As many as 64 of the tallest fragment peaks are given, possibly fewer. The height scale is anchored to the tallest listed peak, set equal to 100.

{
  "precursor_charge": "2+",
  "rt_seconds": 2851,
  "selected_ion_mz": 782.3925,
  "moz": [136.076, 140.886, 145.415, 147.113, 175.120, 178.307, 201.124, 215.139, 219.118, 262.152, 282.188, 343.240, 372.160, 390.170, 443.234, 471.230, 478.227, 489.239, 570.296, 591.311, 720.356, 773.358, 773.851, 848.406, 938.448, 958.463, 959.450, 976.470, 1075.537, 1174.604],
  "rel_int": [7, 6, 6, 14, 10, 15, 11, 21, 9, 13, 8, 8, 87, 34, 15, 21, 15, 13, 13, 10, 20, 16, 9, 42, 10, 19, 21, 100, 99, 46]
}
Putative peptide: ELM(+15.99)VVQQELSESR, 99%
Modified residues: oxidation on M3 | Monoisotopic mass: 1562.7610 Da | Explained intensity: 83% | Bonds covered: 9 of 12 | Neutral mass: 1562.770 Da
Assigned peaks: 175.12: y1, 262.15: y2, 478.23: y4, 591.31: y5, 720.36: y6, 848.41: y7, 976.47: y8, 1075.54: y9, 1174.60: y10, 390.17: b3, 489.24: b4, 958.46: y8-H2O, 959.45: y8-NH3, 372.16: b3-H2O, 471.23: b4-H2O, 570.30: b5-H2O, 215.14: a2, 201.12: internal LS

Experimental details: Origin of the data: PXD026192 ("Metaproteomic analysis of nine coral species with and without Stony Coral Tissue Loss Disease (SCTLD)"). Protease for the digest: trypsin. Recorded on Orbitrap Fusion Lumos.